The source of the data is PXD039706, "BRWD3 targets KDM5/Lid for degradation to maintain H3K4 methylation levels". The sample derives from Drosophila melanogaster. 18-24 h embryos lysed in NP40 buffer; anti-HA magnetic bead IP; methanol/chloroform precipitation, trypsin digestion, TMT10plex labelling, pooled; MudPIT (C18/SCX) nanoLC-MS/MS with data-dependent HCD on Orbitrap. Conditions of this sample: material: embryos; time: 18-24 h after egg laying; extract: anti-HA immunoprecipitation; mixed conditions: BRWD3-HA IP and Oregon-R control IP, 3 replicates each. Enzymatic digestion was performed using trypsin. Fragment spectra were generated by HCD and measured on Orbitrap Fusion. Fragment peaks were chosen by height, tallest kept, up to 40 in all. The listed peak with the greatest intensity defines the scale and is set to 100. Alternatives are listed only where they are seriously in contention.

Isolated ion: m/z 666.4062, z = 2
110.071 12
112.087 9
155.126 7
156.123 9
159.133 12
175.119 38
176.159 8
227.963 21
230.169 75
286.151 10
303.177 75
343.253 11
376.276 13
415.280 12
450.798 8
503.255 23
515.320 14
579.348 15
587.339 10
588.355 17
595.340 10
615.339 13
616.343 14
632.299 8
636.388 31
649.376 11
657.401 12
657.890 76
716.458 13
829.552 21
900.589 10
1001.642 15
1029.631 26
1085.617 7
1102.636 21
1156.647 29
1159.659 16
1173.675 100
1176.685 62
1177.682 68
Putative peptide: (tmt)-LK(tmt)EAEQR
Probability correct: 99%
PTMs: a TMT 6/10/11-plex tag on the N-terminus and a TMT 6/10/11-plex tag on K2 | Chemical formula: C52[13C]8H104N14[15N]2O17 | Share of listed intensity explained: 46% | Backbone bonds with an ion: 6 of 6 | Taxon: Drosophila melanogaster | Observed mass: 1330.798 Da
Marked peaks: precursor-NH3 2+ = 657.89 | tag ion = 230.17 | y(2) = 303.18 | y(1) = 175.12 | b(5) = 1029.63 | y(4) = 503.26 | b(3) = 829.55 | a(5) = 1001.64 | b(6) 2+ = 579.35 | b(5) 2+ = 515.32 | precursor-H2O 2+ = 657.40 | b(1) = 343.25 | b(4) = 900.59 | y(2)-NH3 = 286.15 | immonium R-NH3 = 112.09 | b(4) 2+ = 450.80 | y(5) = 632.30